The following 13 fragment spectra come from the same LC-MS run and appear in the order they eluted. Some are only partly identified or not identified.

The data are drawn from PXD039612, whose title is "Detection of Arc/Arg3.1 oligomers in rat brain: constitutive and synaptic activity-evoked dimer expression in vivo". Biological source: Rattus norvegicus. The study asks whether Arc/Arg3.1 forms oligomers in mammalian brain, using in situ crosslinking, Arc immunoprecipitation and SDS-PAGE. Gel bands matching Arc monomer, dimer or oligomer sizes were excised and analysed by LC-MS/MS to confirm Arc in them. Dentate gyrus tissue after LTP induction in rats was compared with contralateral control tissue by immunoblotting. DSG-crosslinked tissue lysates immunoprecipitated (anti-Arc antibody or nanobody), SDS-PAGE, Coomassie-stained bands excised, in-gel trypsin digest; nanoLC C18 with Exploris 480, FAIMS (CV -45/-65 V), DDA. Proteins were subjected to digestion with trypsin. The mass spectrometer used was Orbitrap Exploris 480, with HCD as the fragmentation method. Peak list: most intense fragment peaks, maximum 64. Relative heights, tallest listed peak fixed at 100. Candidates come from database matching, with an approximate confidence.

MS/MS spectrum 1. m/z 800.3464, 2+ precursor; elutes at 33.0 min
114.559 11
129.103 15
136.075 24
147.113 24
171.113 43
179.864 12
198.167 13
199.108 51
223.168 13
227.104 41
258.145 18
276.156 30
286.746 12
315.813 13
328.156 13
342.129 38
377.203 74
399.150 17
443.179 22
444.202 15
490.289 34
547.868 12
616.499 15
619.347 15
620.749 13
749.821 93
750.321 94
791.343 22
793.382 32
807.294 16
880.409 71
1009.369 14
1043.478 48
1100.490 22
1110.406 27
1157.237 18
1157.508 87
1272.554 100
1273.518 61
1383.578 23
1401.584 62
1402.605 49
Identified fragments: y(1) +K = 147.11, y(2) +E = 276.16, y(3) +T = 377.20, y(4) +I = 490.29, y(6) +C(+57.02)E(+14.02) = 793.38, y(7) +S = 880.41, y(8) +Y = 1043.48, y(9) +G = 1100.49, y(10) +G = 1157.51, y(11) +D = 1272.55, y(12) +E = 1401.58, y(13)(2+) +P = 749.82, b(2) +TP = 199.11, b(3) +E = 328.16, b(4) +D = 443.18, b(10) = 1110.41, y(1)-H2O = 129.10, y(2)-H2O = 258.15, y(12)-H2O = 1383.58, a(2) = 171.11, p-H2O(2+) = 791.34, internal PE = 227.10, internal PED = 342.13, internal PEDG = 399.15, Imm-Y = 136.08, y(13)(2+)+i = 750.32
Top candidate: TPEDGGYSC(+57.02)E(+14.02)ITEK 0.90
Neutral mass: 1598.678 Da
Residues the ladder does not order: C9-E10

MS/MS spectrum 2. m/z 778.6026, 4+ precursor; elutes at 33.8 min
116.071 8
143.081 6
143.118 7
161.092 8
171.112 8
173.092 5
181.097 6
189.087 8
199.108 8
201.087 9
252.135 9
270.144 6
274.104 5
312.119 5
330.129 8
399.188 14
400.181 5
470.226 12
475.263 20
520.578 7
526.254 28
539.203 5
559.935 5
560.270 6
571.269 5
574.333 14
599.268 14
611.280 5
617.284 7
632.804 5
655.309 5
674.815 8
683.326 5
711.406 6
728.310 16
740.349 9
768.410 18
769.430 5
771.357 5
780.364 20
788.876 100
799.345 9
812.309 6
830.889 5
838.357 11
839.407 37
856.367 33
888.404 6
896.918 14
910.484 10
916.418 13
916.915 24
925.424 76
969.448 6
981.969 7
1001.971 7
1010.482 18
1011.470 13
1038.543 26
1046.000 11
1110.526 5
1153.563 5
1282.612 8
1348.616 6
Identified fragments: none
Top candidate: unknown
Neutral mass: 3110.381 Da

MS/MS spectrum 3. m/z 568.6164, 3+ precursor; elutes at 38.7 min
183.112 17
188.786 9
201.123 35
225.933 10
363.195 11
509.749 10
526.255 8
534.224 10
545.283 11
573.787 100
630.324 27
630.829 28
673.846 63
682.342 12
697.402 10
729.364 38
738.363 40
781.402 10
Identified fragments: y(3) +STR = 363.20, y(4) +Y = 526.26, y(8)(2+) = 509.75, y(9)(2+) +A = 545.28, y(10)(2+) +G = 573.79, y(11)(2+) +I = 630.32, y(12)(2+) +S = 673.85, y(13)(2+) +E = 738.36, y(13)-H2O(2+) = 729.36, a(2) = 201.12, y(11)(2+)+i = 630.83
Top candidate: EVESIGAH(+57.02)LNAYSTR 0.70
Neutral mass: 1702.827 Da

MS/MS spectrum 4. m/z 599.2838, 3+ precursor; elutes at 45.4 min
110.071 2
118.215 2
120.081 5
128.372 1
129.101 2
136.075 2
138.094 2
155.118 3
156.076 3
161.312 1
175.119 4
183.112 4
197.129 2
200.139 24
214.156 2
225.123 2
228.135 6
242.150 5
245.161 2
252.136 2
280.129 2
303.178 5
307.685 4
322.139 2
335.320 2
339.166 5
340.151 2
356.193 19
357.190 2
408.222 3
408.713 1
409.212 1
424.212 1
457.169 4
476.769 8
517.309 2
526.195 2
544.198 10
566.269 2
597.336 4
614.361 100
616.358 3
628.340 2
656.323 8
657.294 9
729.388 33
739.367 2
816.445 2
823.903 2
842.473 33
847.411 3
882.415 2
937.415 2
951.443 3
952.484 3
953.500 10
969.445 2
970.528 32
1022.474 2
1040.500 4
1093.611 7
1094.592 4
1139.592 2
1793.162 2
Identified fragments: y(1) +H = 156.08, y(4) +N(+0.98)GE = 457.17, y(5) +S = 544.20, y(6) +I = 657.29, b(7) = 656.32, b(9) +PE = 882.42, b(10) +S = 969.45, b(11) +A = 1040.50, y(5)-H2O = 526.20, b(10)-H2O = 951.44, b(11)-H2O = 1022.47, Imm-H = 110.07
Top candidate: LPATSGEPESAVISN(+0.98)GEH 0.85
Neutral mass: 1794.830 Da
Residues the ladder does not order: L1-E7, P8-E9, N15-E17

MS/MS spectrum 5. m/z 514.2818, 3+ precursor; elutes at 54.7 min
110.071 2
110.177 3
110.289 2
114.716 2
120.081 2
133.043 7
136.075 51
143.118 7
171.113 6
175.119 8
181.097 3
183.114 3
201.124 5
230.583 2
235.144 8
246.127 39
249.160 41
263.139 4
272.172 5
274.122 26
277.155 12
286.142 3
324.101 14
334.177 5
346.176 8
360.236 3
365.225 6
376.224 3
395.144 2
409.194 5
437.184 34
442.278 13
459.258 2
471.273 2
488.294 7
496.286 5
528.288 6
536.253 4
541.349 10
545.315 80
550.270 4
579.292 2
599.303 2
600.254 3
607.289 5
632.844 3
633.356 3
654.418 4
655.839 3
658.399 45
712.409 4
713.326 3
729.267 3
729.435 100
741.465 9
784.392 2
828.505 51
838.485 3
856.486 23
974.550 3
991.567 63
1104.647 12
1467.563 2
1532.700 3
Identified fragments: y(1) +R = 175.12, y(2) +K(+57.02) = 360.24, y(3) +Q = 488.29, y(4) +G = 545.32, y(5) +I = 658.40, y(6) +A = 729.44, y(6)(2+) = 365.23, y(7) +V = 828.51, y(8) +Y = 991.57, y(8)(2+) = 496.29, y(9) +I = 1104.65, y(10)(2+) +C(+57.02) = 632.84, b(2) +LY = 277.16, b(3) +C(+57.02) = 437.18, b(4) +I = 550.27, b(5) +Y = 713.33, y(3)-NH3 = 471.27, y(4)-NH3 = 528.29, y(6)-NH3 = 712.41, y(8)-NH3 = 974.55, a(2) = 249.16, a(3) = 409.19, internal VA-CO = 143.12, internal VA = 171.11, internal YV-CO = 235.14, internal C(+57.02)I-CO = 246.13, internal YV = 263.14, internal C(+57.02)I = 274.12, internal YC(+57.02) = 324.10, internal YVA = 334.18, internal IYV = 376.22, internal C(+57.02)IYV = 536.25, Imm-C(cam) = 133.04, Imm-Y = 136.08
Top candidate: LYC(+57.02)IYVAIGQK(+57.02)R 0.90
Neutral mass: 1539.824 Da
Residues the ladder does not order: L1-Y2

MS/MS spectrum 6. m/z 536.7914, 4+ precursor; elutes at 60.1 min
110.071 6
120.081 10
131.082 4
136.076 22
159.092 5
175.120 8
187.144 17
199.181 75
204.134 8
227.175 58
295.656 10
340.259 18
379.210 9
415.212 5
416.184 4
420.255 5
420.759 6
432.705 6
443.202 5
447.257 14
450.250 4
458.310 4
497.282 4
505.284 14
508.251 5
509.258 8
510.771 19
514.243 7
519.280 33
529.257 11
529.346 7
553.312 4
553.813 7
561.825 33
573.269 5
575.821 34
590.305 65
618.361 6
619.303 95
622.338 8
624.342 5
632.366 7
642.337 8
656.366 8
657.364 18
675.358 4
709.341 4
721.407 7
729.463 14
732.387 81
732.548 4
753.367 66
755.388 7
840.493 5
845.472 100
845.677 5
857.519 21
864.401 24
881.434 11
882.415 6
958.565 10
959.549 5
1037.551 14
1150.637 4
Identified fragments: y(1) +R = 175.12, y(3) +GF = 379.21, y(4) +A = 450.25, y(6) +GT(-18.01) = 590.31, y(6)(2+) = 295.66, y(7) +Y = 753.37, y(8) +Q = 881.43, b(4) = 443.20, b(5) +A = 514.24, b(6) +K = 642.34, b(10) = 1037.55, b(10)(2+) = 519.28, b(11) +I = 1150.64, b(11)(2+) = 575.82, b(12)(2+) +L = 632.37, y(8)-NH3 = 864.40, y(8)-NH3(2+) = 432.71, b(10)-NH3(2+) = 510.77, a(2) = 131.08, a(4) = 415.21, internal LIL = 340.26, Imm-H = 110.07, Imm-F = 120.08, Imm-Y = 136.08
Top candidate: SAFHAKPQGLILQYGT(-18.01)AGFR 0.85
Neutral mass: 2143.136 Da
Residues the ladder does not order: S1-H4, P7-L10, G15-T16, G18-F19

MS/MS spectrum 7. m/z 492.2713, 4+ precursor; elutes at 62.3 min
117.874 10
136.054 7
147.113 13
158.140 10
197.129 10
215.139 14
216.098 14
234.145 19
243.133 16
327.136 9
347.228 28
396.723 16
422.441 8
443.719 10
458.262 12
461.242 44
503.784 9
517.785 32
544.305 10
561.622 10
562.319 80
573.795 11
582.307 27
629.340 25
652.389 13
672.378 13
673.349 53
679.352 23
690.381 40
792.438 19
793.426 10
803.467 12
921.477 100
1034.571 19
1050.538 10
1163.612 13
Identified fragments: y(1) +K = 147.11, y(2) +S = 234.15, y(3) +L = 347.23, y(7) = 793.43, y(8) +Q = 921.48, y(8)(2+) = 461.24, y(9) +L = 1034.57, y(9)(2+) = 517.79, b(7) = 673.35, y(12)-H2O(2+) = 672.38, internal TKDL = 458.26
Top candidate: GTKDLSAKQLQEM(+15.99)LGLSK as its M+3 isotope 0.85
Neutral mass: 1965.056 Da (M+3 peak)
Residues the ladder does not order: G1-A7, K8-Q9, E12-G15

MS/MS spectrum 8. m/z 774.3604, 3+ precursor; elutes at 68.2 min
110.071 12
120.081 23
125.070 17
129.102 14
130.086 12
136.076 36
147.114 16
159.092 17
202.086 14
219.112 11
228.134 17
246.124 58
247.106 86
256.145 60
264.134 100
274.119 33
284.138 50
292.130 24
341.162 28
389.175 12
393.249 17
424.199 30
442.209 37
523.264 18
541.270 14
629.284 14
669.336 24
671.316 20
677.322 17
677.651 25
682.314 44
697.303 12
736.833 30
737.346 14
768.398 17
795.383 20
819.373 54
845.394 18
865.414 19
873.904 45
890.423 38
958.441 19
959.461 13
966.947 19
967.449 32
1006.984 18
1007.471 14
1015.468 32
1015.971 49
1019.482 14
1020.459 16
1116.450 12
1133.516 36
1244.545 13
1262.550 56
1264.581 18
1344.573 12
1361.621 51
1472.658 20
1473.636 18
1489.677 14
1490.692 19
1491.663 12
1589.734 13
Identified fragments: none
Top candidate: not identified
Neutral mass: 2320.059 Da

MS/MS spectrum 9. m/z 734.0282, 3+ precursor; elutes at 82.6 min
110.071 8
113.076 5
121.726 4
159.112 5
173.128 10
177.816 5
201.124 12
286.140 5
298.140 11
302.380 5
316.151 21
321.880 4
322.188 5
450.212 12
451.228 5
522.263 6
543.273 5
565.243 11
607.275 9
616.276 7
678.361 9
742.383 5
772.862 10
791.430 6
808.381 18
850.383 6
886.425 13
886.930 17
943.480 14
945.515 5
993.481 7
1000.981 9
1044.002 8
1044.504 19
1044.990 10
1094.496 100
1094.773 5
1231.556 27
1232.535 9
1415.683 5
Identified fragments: y(3) +TC(+57.02)R(+14.02) = 450.21, y(4) +D = 565.24, y(7) +AVD = 850.38, y(9) +PF = 1094.50, y(10) +H = 1231.56, y(10)(2+) = 616.28, y(12) +AL = 1415.68, y(13)(2+) +E = 772.86, y(14)(2+) +A = 808.38, y(16)(2+) +GV = 886.43, y(19)(2+) +SDL = 1044.00, b(2) +IS = 201.12, b(3) +D = 316.15, y(10)-H2O(2+) = 607.28, b(3)-H2O = 298.14, a(2) = 173.13, internal DLG = 286.14, internal ALH = 322.19, internal EALH = 451.23, Imm-H = 110.07, y(16)(2+)+i = 886.93, y(19)(2+)+i = 1044.50
Top candidate: ISDLGVAEALHPFAVDDTC(+57.02)R(+14.02) 0.65 / ISDLGVAEALHPFAVDD(+14.02)TC(+57.02)R 0.20
The fragments leave the site open.
Neutral mass: 2199.063 Da

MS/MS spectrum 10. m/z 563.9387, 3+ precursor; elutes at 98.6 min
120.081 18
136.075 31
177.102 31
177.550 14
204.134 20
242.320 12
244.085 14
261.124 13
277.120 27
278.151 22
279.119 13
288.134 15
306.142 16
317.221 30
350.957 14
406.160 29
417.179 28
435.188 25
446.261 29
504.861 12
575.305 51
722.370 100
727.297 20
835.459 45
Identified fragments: y(2) +GK = 204.13, y(3) +L = 317.22, y(4) +E = 446.26, y(5) +E = 575.31, y(6) +F = 722.37, y(7) +L = 835.46, b(2) +(+57.02)-FT = 306.14, b(3) +E = 435.19, b(5) +EY = 727.30, b(2)-H2O = 288.13, b(3)-H2O = 417.18, a(1) = 177.10, a(2) = 278.15, internal FE = 277.12, internal FEE = 406.16, Imm-F = 120.08, Imm-Y = 136.08
Top candidate: (+57.02)-FTEEYQLFEELGK 0.70
Neutral mass: 1688.794 Da

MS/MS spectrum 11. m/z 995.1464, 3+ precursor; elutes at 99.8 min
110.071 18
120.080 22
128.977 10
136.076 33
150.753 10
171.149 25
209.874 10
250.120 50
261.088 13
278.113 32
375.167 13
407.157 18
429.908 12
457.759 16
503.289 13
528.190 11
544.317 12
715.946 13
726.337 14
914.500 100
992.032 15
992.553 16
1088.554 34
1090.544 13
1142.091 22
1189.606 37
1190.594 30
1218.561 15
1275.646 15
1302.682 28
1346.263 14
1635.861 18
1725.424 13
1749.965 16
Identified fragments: y(5) = 503.29, y(9) = 914.50, y(9)(2+) = 457.76, y(10) +C(+71.04) = 1088.55, y(11) +T = 1189.61, y(12) +L = 1302.68, y(15) +GYI = 1635.86, y(18)(2+) +PHL = 992.03, y(20)(2+) +WN = 1142.09, b(2) +NY = 278.11, b(3) +E = 407.16, b(2)-NH3 = 261.09, a(2) = 250.12, Imm-H = 110.07, Imm-F = 120.08, Imm-Y = 136.08
Top candidate: NYEFM(+15.99)WNPHLGYILTC(+71.04)PSNLGTGLR 0.40
Neutral mass: 2982.417 Da

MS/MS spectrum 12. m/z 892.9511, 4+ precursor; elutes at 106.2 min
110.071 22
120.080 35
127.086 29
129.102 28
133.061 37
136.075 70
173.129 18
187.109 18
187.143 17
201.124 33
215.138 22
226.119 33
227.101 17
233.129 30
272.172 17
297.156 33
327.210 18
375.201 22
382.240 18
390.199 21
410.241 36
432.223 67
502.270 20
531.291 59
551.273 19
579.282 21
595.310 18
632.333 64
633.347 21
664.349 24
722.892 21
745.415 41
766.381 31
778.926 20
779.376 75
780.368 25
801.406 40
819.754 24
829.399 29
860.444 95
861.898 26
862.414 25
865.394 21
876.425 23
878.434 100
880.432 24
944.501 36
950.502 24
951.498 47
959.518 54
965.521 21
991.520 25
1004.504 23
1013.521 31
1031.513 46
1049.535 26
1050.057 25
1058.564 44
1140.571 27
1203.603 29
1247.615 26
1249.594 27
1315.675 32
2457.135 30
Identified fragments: y(3) +NNK = 375.20, y(4) +G = 432.22, y(5) +V = 531.29, y(6) +T = 632.33, y(7) +L = 745.42, y(8) +D = 860.44, y(9) +V = 959.52, y(12) +DQI = 1315.68, y(14)(2+) +LK = 778.93, y(17)(2+) +IDD = 950.50, b(3) +GPA = 226.12, b(4) +A = 297.16, b(5) +I = 410.24, b(9) = 944.50, b(10) +S = 1031.51, b(27)(3+) = 1013.52, y(1)-H2O = 129.10, y(19)-NH3(2+) = 1049.54, a(2) = 127.09, Imm-Y = 136.08
Top candidate: GPAAIQKN(+0.98)YSPYYNTIDDLKDQIVDLTVGNNK 0.80 / GPAAIQ(+0.98)KNYSPYYNTIDDLKDQIVDLTVGNNK 0.10
The fragments leave the site open.
Neutral mass: 3567.775 Da

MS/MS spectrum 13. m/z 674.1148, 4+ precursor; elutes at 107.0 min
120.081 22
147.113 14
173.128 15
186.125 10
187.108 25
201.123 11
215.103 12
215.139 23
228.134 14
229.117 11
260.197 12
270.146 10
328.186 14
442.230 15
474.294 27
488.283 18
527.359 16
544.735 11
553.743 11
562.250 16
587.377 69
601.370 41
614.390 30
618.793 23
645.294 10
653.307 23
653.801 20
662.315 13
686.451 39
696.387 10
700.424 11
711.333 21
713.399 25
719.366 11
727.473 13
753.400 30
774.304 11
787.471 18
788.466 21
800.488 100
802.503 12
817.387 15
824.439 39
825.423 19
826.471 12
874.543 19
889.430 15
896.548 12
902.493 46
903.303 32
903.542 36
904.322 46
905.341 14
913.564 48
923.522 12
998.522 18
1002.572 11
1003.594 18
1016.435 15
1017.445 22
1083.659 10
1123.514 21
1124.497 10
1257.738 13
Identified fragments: y(1) +K = 147.11, y(2) +L = 260.20, y(4) +DV = 474.29, y(5) +L = 587.38, y(6) +V = 686.45, y(7) +N = 800.49, y(8) +L = 913.56, y(10) +GL = 1083.66, y(12) +SS = 1257.74, b(7) = 711.33, b(11) = 1123.51, b(11)(2+) = 562.25, b(12)(2+) +L = 618.79, b(13)(2+) +S = 662.32, y(8)-NH3 = 896.55, b(11)-NH3(2+) = 553.74, b(13)-H2O(2+) = 653.31, b(13)-NH3(2+) = 653.80, internal VLD = 328.19, internal NVLD = 442.23
Top candidate: GASIAHC(+71.04)PNSNLSLSSGLLNVLDVLK 0.65
Neutral mass: 2692.430 Da